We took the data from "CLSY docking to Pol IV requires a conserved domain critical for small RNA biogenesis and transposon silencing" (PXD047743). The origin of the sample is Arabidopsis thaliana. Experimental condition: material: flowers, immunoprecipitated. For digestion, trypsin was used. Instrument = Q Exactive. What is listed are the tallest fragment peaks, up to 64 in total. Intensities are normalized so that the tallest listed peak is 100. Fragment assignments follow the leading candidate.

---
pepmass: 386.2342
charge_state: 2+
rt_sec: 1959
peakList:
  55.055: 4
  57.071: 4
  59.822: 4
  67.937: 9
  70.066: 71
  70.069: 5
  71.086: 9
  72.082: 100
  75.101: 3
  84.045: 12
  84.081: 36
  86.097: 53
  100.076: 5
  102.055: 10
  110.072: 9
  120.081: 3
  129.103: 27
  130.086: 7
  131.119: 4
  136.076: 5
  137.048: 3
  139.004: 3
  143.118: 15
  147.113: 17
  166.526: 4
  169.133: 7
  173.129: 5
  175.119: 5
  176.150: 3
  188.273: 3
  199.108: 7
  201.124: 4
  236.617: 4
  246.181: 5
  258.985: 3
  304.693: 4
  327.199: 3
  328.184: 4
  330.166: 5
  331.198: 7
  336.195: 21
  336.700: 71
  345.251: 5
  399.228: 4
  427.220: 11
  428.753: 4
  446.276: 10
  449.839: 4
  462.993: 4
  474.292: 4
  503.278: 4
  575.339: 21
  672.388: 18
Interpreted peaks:
y1+ +K 147.113
y2+ +V 246.181
y3+ +V 345.251
y4+ +E 474.292
y5+ +T 575.339
y6+ +P 672.388
y6++ 336.700
b4+ 427.220
y1-H2O+ 129.103
y1-NH3+ 130.086
y6-NH3++ 328.184
a2+ 169.133
int(PT) 199.108
int(TEV) 330.166
P immonium 70.066
V immonium 72.082
E-H2O immonium 84.045
K-NH3 immonium 84.081
E immonium 102.055
Suggested sequence: VPTEVVK 0.99
Mods: none; Theoretical neutral mass: 770.4538 Da; Intensity explained: 65%; Neutral mass: 770.454 Da